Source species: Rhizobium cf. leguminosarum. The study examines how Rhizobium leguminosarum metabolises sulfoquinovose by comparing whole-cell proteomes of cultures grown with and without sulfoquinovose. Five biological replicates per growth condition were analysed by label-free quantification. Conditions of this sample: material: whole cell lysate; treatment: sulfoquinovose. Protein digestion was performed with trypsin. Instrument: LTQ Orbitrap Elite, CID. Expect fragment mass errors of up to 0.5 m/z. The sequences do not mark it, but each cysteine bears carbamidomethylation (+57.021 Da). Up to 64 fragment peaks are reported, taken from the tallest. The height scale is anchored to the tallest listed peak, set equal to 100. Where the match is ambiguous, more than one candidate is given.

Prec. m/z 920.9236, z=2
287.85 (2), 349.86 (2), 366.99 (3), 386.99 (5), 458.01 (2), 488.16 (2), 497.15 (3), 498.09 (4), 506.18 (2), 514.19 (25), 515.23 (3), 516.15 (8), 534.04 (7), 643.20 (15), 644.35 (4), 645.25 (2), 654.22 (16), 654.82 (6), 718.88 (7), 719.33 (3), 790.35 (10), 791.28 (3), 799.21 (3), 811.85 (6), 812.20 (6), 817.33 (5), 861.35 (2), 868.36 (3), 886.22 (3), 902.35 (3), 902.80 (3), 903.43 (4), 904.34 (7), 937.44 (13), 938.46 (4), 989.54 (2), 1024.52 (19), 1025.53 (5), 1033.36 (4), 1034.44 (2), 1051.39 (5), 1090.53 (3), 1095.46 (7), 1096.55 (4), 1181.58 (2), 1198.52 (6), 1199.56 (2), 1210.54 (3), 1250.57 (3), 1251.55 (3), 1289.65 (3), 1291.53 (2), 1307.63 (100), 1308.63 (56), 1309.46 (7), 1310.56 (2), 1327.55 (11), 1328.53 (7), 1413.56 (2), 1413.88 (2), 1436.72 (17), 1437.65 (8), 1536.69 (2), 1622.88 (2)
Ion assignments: 514.19: y4; 643.20: y5; 790.35: y6; 937.44: y7; 1024.52: y8; 1095.46: y9; 1210.54: y10; 1307.63: y11; 654.22: y11++; 1436.72: y12; 718.88: y12++; 1622.88: y14; 811.85: y14++; 534.04: b5; 817.33: b8; 904.34: b9; 1051.39: b10; 1198.52: b11; 1327.55: b12; 497.15: y4-NH3; 1289.65: y11-H2O; 516.15: b5-H2O; 799.21: b8-H2O; 1033.36: b10-H2O; 506.18: a5; 515.23: y4 isotope; 644.35: y5 isotope; 791.28: y6 isotope; 938.46: y7 isotope; 1025.53: y8 isotope; 1034.44: b10-H2O isotope; 1096.55: y9 isotope; 1199.56: b11 isotope; 1308.63: y11 isotope; 1328.53: b12 isotope; 1437.65: y12 isotope
Proposed peptide: SMSVEPDASFFEPLER [99%]
Modified residues: none; Chemical formula: C81H121N19O28S; Calculated mass: 1839.8349 Da; Precursor error: -1.2 ppm; Backbone bonds with an ion: 10 of 15; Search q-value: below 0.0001; Neutral mass: 1839.833 Da; Residues the ladder does not order: S1-M2, S3-V4, P13-R16